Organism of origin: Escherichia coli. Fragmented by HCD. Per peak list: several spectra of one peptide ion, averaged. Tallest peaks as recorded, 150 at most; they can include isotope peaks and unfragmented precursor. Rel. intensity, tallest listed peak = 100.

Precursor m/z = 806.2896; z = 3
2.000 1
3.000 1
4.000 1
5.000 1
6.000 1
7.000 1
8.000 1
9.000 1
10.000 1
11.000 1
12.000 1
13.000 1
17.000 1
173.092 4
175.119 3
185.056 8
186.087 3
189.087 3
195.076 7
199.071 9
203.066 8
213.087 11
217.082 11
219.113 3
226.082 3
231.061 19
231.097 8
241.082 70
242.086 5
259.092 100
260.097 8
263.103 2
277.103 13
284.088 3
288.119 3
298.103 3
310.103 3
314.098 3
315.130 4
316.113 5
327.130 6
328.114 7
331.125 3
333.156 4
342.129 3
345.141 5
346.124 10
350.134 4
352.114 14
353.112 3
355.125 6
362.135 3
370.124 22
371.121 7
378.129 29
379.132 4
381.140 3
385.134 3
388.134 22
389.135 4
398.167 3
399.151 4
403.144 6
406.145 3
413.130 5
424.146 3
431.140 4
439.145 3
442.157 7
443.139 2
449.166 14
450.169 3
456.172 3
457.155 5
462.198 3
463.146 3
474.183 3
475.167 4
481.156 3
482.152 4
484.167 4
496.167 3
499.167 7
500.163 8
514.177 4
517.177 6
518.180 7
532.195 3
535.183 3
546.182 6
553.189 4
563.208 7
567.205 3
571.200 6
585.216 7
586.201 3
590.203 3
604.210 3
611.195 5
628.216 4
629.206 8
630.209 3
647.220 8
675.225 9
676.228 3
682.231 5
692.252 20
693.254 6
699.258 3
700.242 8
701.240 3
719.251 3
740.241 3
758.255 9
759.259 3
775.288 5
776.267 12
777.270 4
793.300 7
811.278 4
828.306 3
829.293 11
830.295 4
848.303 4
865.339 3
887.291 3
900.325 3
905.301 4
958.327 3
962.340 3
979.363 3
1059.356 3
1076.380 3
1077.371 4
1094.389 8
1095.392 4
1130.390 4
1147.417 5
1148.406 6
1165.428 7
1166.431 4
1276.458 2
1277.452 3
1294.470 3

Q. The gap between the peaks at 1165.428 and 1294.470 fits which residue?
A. Delta = 129.042; match: glutamate (E) (residue mass 129.043).

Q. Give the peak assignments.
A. 277.103 y2 | 406.145 y3 | 535.183 y4 | 231.061 b2 | 378.129 b3 | 449.166 b4 | 563.208 b5 | 692.252 b6 | 793.300 b7 | 979.363 b9 | 1094.389 b10 | 1165.428 b11 | 1294.470 b12 | 259.092 y2-H2O | 388.134 y3-H2O | 517.177 y4-H2O | 546.182 b5-NH3 | 675.225 b6-NH3 | 775.288 b7-H2O | 776.267 b7-NH3 | 962.340 b9-NH3 | 1076.380 b10-H2O | 1077.371 b10-NH3 | 1147.417 b11-H2O | 1148.406 b11-NH3 | 1276.458 b12-H2O | 1277.452 b12-NH3 | 203.066 a2 | 350.134 a3 | 173.092 internal TA | 186.087 internal AN | 189.087 internal SE-CO | 199.071 internal SE-H2O | 213.087 internal ET-H2O | 217.082 internal SE | 219.113 internal FA | 231.097 internal ET | 263.103 internal DF | 288.119 internal TAD | 298.103 internal DAE-H2O | 315.130 internal ANE | 316.113 internal DAE | 327.130 internal NET-H2O | 328.114 internal SEE-H2O | 331.125 internal AGDS | 333.156 internal FAN | 345.141 internal NET | 346.124 internal SEE | 389.135 internal GDSE | 403.144 internal TADD | 431.140 internal DDAE | 462.198 internal FANE | 475.167 internal SEEE | 260.097 y2-H2O isotope | 379.132 b3 isotope | 450.169 b4 isotope | 676.228 b6-NH3 isotope | 693.254 b6 isotope | 777.270 b7-NH3 isotope | 1095.392 b10 isotope | 1166.431 b11 isotope

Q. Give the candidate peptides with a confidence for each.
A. DDFANETADDAEAGDSEEEEEE
Confidence: 0.98

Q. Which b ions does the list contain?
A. b2, b3, b4, b5, b6, b7, b9, b10, b11 and b12.